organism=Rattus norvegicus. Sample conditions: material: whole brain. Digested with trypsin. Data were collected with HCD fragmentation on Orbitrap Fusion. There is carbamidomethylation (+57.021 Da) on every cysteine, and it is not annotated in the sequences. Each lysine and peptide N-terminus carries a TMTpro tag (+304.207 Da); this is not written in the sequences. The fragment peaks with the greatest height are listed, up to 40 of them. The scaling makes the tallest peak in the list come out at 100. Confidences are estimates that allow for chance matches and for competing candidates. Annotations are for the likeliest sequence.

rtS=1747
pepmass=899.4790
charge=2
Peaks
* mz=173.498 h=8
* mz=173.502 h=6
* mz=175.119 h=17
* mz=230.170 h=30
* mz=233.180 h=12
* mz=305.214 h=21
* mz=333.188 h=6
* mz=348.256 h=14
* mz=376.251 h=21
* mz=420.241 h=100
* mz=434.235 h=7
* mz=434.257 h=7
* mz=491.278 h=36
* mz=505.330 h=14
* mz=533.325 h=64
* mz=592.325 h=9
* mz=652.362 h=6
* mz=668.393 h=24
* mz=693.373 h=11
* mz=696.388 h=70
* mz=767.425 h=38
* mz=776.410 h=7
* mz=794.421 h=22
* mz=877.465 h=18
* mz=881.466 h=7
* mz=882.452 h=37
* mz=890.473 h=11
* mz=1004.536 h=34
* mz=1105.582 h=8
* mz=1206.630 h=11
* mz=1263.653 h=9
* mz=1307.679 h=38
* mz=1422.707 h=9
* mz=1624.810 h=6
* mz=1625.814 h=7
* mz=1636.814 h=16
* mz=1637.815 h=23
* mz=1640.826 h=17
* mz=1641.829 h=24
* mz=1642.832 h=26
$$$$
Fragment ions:
m/z 175.119: y1 +R
m/z 333.188: y3 +AS
m/z 434.235: y4 +T
m/z 1004.536: y10
m/z 1105.582: y11 +T
m/z 1206.630: y12 +T
m/z 1307.679: y13 +T
m/z 1422.707: y14 +D
m/z 376.251: b1 +A
m/z 491.278: b2 +D
m/z 592.325: b3 +T
m/z 693.373: b4 +T
m/z 794.421: b5 +T
m/z 776.410: b5-18
m/z 348.256: a1
m/z 890.473: p-18(2+)
m/z 305.214: cleaved tag
Peptide matches:
- ADTTTPTTSAITASR (99%)
PTMs: only the fixed ones; Formula: C68[13C]7H129N19[15N]2O29; Calculated mass: 1796.9441 Da; Mass error: -0.3 ppm; Explained intensity: 33%; Bonds covered: 8 of 14; Precursor neutral mass: 1796.943 Da; Residues the ladder does not order: P6-I11, A13-S14